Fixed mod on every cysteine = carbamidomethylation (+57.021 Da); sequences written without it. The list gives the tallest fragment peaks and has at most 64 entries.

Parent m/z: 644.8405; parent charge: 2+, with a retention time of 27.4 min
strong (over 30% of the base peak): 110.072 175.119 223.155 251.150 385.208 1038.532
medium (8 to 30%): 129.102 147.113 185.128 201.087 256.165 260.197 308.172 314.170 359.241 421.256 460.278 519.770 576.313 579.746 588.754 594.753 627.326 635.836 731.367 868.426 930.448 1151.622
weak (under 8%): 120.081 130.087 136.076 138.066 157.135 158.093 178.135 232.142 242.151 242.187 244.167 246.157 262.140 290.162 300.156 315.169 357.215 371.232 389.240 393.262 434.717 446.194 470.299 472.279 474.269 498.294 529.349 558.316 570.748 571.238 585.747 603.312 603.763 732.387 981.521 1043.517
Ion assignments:
110.072  imm(H)
157.135  int. IA-CO
158.093  y1-NH3
175.119  y1
185.128  int. IA
223.155  a2
246.157  y2
251.150  b2
290.162  b3-H2O
300.156  int. DIA
308.172  b3
359.241  y3
393.262  a4
421.256  b4
434.717  y7^2
474.269  y4
519.770  y9^2
558.316  b5
576.313  y10^2
603.312  y5
635.836  prec-H2O^2
731.367  y6
868.426  y7
930.448  b8
981.521  y8
1038.532  y9
1043.517  b9
1151.622  y10
Sequence: HIGLHQEDIAR (confidence 99%)
Chemical formula: C55H89N19O17
Calculated monoisotopic mass: 1287.6684 Da
Explained intensity: 64%
Bonds covered: 10 of 10
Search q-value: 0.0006
Neutral mass: 1287.666 Da
Order not fixed by the main ion series: none

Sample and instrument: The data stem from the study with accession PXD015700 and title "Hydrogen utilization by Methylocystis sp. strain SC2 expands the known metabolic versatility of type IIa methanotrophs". Source species: Methylocystis hydrogenophila. Sample details: strain: SC2; material: cells. Digestion was done with trypsin. Note that the instrument was Q Exactive.